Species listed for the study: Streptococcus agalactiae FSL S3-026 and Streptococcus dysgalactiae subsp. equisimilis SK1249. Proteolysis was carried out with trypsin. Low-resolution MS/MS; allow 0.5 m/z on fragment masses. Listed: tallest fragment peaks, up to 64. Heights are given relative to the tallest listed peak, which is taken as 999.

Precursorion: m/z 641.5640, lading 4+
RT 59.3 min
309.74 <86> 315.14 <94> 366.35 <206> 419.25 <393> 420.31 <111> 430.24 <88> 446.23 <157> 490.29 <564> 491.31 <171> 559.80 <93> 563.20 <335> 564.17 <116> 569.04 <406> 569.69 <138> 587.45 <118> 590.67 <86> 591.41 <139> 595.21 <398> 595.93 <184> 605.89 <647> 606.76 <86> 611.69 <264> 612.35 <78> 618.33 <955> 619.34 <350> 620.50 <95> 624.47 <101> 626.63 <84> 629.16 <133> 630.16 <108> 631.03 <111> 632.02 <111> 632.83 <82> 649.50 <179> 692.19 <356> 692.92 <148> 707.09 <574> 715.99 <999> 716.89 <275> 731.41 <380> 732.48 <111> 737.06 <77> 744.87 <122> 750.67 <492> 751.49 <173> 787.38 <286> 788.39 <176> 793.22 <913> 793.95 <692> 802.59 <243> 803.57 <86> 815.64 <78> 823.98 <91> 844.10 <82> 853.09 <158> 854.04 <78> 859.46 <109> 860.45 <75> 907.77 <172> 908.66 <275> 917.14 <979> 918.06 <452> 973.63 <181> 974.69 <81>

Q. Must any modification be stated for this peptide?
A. Negative.

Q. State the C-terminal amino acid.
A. Arginine, i.e. R.

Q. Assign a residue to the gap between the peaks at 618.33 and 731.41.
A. Taking the difference yields 113.08, in agreement with leucine or isoleucine (L/I), residue mass 113.08.

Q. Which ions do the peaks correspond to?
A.
m/z 419.25: y3+ +PFR
m/z 490.29: y4+ +A
m/z 618.33: y5+ +Q
m/z 731.41: y6+ +I
m/z 366.35: y6++
m/z 859.46: y7+ +Q
m/z 632.02: y11++
m/z 707.09: y19+++
m/z 750.67: y20+++ +M
m/z 315.14: b3+ +SVQ
m/z 446.23: b4+ +M
m/z 587.45: b11++
m/z 737.06: b14++ +KGN
m/z 802.59: b15++ +M
m/z 853.09: b16++ +T
m/z 917.14: b17++ +Q
m/z 973.63: b18++ +I
m/z 420.31: y3+ M+1
m/z 491.31: y4+ M+1
m/z 619.34: y5+ M+1
m/z 732.48: y6+ M+1
m/z 860.45: y7+ M+1

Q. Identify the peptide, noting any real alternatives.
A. SVQMPTLEDDGKGNMTQIQAPFR (0.99)